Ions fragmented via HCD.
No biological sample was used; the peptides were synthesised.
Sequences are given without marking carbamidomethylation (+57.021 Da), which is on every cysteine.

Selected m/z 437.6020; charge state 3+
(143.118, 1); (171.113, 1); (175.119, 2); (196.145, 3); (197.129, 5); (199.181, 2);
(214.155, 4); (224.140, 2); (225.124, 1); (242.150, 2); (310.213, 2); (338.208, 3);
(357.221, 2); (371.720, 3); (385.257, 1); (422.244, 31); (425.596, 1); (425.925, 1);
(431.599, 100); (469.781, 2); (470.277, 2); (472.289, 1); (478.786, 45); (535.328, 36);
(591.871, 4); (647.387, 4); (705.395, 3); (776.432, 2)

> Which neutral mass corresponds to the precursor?
1309.784 Da, i.e. (m/z − 1.00728) × 3.

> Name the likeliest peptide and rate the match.
QLILTNRSPIR
Conf.: 0.99

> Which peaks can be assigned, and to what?
175.119	y1
214.155	a2
224.140	b2-H2O
225.124	b2-NH3
242.150	b2
338.208	b3-NH3
357.221	y9+++
371.720	y6++
385.257	y3
422.244	y7++
431.599	precursor-H2O+++
469.781	y8-H2O++
470.277	y8-NH3++
472.289	y4
478.786	y8++
535.328	y9++
591.871	y10++